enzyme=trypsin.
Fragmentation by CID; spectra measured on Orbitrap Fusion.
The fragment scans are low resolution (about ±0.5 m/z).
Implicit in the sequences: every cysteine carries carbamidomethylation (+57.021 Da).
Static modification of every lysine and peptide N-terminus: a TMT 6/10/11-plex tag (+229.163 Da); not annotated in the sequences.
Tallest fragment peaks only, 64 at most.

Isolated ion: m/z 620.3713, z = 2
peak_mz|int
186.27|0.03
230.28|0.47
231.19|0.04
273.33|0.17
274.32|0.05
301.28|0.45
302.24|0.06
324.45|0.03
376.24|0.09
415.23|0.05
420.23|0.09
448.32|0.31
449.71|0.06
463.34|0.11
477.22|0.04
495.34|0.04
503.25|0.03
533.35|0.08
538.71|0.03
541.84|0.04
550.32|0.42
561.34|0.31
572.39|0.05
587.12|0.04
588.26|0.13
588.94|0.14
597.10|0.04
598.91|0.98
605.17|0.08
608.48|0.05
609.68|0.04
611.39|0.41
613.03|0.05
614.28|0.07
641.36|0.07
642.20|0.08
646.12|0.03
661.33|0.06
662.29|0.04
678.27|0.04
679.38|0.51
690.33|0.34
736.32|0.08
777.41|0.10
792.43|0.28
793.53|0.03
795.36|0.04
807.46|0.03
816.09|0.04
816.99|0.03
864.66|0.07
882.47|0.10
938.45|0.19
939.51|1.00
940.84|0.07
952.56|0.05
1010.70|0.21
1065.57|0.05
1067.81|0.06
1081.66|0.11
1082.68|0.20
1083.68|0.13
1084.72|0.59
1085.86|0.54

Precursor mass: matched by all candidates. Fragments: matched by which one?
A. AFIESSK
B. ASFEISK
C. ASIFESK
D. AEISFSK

Best fit: A
Number of matched b and y ions: 12 for A, 6 for B, 6 for C and 6 for D.

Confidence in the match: 0.99
Peak identities:
273.33 → a1
301.28 → b1
376.24 → y1
420.23 → a2
448.32 → b2
463.34 → y2
550.32 → y3
561.34 → b3
611.39 → prec-H2O^2
661.33 → y4-H2O
679.38 → y4
690.33 → b4
777.41 → b5
792.43 → y5
793.53 → y5 M+1
939.51 → y6